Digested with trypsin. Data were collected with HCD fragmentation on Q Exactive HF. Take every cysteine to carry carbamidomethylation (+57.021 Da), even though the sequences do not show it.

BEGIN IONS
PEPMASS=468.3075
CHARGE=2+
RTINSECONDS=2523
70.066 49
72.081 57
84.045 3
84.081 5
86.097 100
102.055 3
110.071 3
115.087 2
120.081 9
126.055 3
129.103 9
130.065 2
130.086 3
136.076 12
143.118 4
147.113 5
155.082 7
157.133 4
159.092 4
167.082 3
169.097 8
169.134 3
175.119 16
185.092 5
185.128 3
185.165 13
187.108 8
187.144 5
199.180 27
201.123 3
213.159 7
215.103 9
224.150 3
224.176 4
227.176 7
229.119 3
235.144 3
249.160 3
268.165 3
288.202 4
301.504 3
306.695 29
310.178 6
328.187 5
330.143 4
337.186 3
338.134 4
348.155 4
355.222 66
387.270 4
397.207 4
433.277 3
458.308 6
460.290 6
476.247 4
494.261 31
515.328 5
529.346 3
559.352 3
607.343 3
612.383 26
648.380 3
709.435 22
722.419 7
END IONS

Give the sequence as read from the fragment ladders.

Converting the precursor at m/z 468.3075 (2+) to neutral mass gives 934.600 Da.

In the y series, reading runs from the C-terminus and begins at water plus a proton (19.018):
y1 175.119: +156.101 = R
y2 288.202: +113.083 = L/I
y3 387.270: +99.068 = V
y4 515.328: +128.058 = Q
y5 612.383: +97.055 = P
y6 709.435: +97.052 = P
Between the last y ion and the whole peptide (MH+): 226.17 = maybe L/I + L/I

That gives [226.17]PPQVLR; these steps do not settle the rest. Mass does not tell L from I, so L stands for either.

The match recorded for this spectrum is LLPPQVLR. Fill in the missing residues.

- LL: calculated 226.168, observed 226.17
Total: 934.596 Da calculated, 934.600 Da from the precursor.

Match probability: 99%
Fragment matches:
m/z 175.119: y1
m/z 288.202: y2
m/z 387.270: y3
m/z 515.328: y4
m/z 612.383: y5
m/z 306.695: y5²⁺
m/z 709.435: y6
m/z 355.222: y6²⁺
m/z 227.176: b2
m/z 199.180: a2
m/z 185.165: int VL-CO
m/z 213.159: int VL
m/z 70.066: imm P
m/z 72.081: imm V
m/z 84.045: imm Q-NH3
m/z 86.097: imm L/I